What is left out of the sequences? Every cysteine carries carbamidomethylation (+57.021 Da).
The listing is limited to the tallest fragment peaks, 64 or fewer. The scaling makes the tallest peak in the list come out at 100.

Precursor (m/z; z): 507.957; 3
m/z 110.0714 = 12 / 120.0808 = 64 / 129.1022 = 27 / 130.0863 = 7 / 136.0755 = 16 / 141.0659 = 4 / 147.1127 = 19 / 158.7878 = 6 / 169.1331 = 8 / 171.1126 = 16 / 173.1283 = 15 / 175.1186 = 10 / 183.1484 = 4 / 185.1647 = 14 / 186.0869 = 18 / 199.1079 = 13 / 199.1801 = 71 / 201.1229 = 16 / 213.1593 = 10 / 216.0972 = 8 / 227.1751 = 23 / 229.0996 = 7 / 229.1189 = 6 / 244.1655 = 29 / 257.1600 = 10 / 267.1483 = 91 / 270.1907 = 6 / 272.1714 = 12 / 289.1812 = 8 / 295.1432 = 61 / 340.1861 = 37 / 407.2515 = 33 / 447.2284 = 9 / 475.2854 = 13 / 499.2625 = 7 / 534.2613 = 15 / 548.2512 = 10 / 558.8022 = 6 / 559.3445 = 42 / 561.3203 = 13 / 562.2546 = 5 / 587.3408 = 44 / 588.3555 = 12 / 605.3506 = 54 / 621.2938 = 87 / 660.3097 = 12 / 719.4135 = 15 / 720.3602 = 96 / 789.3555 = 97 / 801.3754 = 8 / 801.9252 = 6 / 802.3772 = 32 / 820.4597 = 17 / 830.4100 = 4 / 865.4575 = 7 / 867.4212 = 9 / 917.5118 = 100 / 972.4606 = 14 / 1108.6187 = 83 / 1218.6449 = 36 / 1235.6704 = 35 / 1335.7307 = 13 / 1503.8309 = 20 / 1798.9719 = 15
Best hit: LRHPTPTMLSIQK
Confidence: 0.99
Formula: C67H116N20O18S | Calculated monoisotopic mass: 1520.8497 Da | Share of listed intensity explained: 22% | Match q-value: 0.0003 | Protein: Transcription elongation regulator 1 (TCERG1, O14776) | Taxon: Homo sapiens | Measured neutral mass: 1520.849 Da
Assignments: [(147.1127, "y1"), (475.2854, "y4"), (719.4135, "y6"), (820.4597, "y7"), (917.5118, "y8"), (270.1907, "b2"), (407.2515, "b3"), (605.3506, "b5"), (129.1022, "y1-H2O"), (130.0863, "y1-NH3"), (257.1600, "y2-H2O"), (587.3408, "b5-H2O"), (558.8022, "b10-H2O(2+)"), (110.0714, "imm(H)")]

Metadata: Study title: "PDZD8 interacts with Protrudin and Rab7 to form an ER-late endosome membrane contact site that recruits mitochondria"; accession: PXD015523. organism=Homo sapiens. Experimental condition: strain: HCT116; material: cells; treatment: DSP crosslinking; extract: immunoprecipitation, on-bead tryptic digest. The proteins underwent trypsin digestion. These spectra were measured on Q Exactive Plus. Note that fragments of known charge are reported as if singly charged.